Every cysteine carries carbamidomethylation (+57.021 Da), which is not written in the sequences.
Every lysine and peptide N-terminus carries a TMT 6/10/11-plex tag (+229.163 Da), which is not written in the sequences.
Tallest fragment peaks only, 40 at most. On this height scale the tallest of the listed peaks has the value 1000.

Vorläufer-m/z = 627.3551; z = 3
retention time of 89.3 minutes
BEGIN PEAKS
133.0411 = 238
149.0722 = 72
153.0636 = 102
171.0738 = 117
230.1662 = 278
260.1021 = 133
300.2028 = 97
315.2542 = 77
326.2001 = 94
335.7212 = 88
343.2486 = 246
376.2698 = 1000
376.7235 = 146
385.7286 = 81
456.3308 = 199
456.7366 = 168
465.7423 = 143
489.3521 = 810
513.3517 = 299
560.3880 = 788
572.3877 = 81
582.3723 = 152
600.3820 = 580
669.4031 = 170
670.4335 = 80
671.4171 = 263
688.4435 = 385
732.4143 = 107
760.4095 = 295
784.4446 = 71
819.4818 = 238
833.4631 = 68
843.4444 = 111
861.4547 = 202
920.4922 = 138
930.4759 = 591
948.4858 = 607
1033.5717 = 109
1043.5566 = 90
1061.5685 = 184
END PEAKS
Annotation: {"y1": 376.2698, "y2": 489.3521, "y3": 560.3880, "y4": 688.4435, "y5": 819.4818, "b1": 343.2486, "b2": 456.3308, "b3": 513.3517, "b4": 600.3820, "b5": 760.4095, "b6": 861.4547, "b7": 948.4858, "b8": 1061.5685, "y4-H2O": 670.4335, "y4-NH3": 671.4171, "b4-H2O": 582.3723, "b6-H2O": 843.4444, "b7-H2O": 930.4759, "b8-H2O": 1043.5566, "a1": 315.2542, "a4": 572.3877, "a5": 732.4143, "a6": 833.4631, "a7": 920.4922, "a8": 1033.5717, "int(MQ)": 260.1021, "imm. C(cam)": 133.0411, "tag ion": 230.1662}
Top hit: ILGSCTSLMQAIK (0.99)
Mods: only the fixed ones | Elemental formula: C76[13C]8H148N18[15N]2O23S2 | Calculated monoisotopic mass: 1879.0677 Da | Precursor error: -12.9 ppm | Share of listed intensity explained: 86% | Bond coverage: 12 of 12 | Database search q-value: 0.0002 | Organism: Mus musculus | Precursor neutral mass: 1879.043 Da | Order not shown by the fragments: none

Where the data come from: Organism: Mus musculus. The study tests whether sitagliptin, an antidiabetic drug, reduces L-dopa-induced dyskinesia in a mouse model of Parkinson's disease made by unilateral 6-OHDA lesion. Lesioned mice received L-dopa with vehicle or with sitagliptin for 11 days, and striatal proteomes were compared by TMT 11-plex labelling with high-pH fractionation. Experimental condition: run type: fraction series; material: striatum; mixed conditions: vehicle + L-dopa and sitagliptin + L-dopa; fraction: fraction 05. Enzymatic digestion was performed using trypsin. The fragmentation method was HCD, and the measurements were made on Orbitrap Exploris 240.